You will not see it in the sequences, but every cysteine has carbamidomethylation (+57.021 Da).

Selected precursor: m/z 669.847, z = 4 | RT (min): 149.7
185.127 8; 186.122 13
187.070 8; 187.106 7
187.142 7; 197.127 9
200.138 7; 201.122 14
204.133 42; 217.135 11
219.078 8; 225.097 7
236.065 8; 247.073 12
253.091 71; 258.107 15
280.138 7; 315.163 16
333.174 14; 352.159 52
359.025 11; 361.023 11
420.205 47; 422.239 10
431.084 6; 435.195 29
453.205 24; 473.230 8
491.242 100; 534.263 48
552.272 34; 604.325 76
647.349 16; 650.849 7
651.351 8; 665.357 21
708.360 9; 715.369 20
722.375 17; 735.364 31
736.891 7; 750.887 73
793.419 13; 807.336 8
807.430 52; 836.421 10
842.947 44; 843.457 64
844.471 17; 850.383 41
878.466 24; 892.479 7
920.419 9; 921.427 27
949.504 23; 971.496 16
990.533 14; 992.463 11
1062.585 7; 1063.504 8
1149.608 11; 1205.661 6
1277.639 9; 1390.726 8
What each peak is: y2 +GK = 204.133, y3 +E = 333.174, y4 +S = 420.205, y5 +A = 491.242, y6 +L = 604.325, y7 +M = 735.364, y8 +D = 850.383, y9 +A = 921.427, y10 +A = 992.463, y11 +A = 1063.504, b2 +DH = 253.091, b3 +V = 352.159, b4 +T = 453.205, b5 +V = 552.272, b6 +I = 665.357, b7 +G = 722.375, b8 +A = 793.419, b10 +GV = 949.504, b13++ +TLH = 650.849, b14++ +E = 715.369, b15++ +A = 750.887, b16++ +L = 807.430, b17++ +A = 842.947, b18++ +A = 878.466, b20++ +AD = 971.496, y2-H2O = 186.122, y2-NH3 = 187.106, y3-H2O = 315.163, y5-H2O = 473.230, b4-H2O = 435.195, b5-H2O = 534.263, b6-H2O = 647.349, a2 = 225.097, int. AL = 185.127, int. AD = 187.070, int. VT = 201.122, int. DM-CO = 219.078, int. DM = 247.073, int. AAD = 258.107, b13++ iso1 = 651.351
Candidates:
1. DHVTVIGAGVTLHEALAAADMLASEGK | 99%
Elemental formula: C115H190N32O39S; Calculated mass: 2675.3589 Da; Matched intensity: 80%; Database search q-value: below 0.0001; Protein's organism: Sparus aurata; Stretches of unproven order: D1-H2, G9-V10, T11-H13, G26-K27

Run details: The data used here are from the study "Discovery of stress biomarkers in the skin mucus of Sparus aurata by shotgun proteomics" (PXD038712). This one is from Sparus aurata. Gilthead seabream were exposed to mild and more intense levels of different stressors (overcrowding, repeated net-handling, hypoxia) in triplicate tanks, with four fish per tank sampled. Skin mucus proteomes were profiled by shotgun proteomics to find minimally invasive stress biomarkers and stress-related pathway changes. Sample details: material: skin mucus; treatment: repeated net-handling. Enzyme: trypsin. Analysis was carried out on Q Exactive.